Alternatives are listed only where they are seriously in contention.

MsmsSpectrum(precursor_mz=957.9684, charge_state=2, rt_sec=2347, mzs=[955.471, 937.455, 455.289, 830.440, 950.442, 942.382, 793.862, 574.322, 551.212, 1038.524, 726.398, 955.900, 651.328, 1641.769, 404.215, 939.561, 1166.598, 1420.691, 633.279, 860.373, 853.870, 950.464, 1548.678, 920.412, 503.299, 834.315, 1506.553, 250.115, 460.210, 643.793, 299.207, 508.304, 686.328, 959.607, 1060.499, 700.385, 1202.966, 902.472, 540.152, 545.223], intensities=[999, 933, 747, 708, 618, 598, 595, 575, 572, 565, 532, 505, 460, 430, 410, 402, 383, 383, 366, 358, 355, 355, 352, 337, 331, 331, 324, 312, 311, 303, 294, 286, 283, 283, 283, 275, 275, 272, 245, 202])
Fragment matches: 404.215 is y4, 574.322 is y6, 830.440 is y9, 1166.598 is y12, 551.212 is b5, 860.373 is b8-NH3
ID: NYADSVVQHAGQAVAEGAK
Estimated probability: 0.90
Elemental formula: C81H127N25O29
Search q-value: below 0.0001
Observed mass: 1913.922 Da
Order taken from the database: N1-S5, Q8-A10, G11-A13, V14-A15, E16-K19

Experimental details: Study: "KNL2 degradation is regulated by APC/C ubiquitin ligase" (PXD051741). Sampled organism(s): Arabidopsis thaliana. The sample: extract: IgG bead affinity purification, in-gel tryptic digest. Proteolysis: trypsin. The data come from maXis.